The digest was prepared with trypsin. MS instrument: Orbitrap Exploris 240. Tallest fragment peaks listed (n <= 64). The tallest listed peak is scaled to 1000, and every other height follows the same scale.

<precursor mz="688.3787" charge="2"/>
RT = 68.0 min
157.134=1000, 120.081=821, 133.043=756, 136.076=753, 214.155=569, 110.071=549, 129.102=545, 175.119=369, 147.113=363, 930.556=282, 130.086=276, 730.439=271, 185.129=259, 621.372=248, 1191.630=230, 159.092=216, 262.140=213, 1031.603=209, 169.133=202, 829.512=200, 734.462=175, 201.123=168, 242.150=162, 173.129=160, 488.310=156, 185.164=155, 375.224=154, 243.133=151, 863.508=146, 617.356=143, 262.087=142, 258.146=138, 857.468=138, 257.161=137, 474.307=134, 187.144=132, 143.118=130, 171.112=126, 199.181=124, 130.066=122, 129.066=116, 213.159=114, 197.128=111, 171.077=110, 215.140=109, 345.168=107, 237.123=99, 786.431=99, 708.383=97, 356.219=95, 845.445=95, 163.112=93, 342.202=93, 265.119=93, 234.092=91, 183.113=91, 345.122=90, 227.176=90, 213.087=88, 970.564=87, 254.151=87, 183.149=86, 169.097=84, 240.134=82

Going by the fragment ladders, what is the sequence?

The precursor has m/z 688.3787 and charge 2+, which gives a neutral mass of 1374.743 Da.

From a start of water plus a proton (19.018), the y ions read from the C-terminal end:
y1 147.113: +128.095 = K
y2 262.140: +115.027 = D
y3 375.224: +113.084 = L/I
y4 488.310: +113.086 = L/I
y5 617.356: +129.046 = E
y6 730.439: +113.083 = L/I
y7 829.512: +99.073 = V
y8 930.556: +101.044 = T
y9 1031.603: +101.047 = T
y10 1191.630: +160.027 = C(+57.02)
From the last y ion up to MH+: 184.12 = maybe A + L/I; order not shown

Sequence with mass gaps: [184.12 Da]C(+57.02)TTVLELLDK. Any L could be I.

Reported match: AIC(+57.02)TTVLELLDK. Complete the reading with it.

Gap 184.12 -> AI (184.121)
Total: 1374.743 Da calculated, 1374.743 Da from the precursor.

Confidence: 99%
Annotation: y1 = 147.113; y2 = 262.140; y3 = 375.224; y4 = 488.310; y5 = 617.356; y6 = 730.439; y7 = 829.512; y8 = 930.556; y9 = 1031.603; y10 = 1191.630; b2 = 185.129; y1-H2O = 129.102; y1-NH3 = 130.086; a2 = 157.134; int. VLE = 342.202; int. LEL = 356.219; imm. C(cam) = 133.043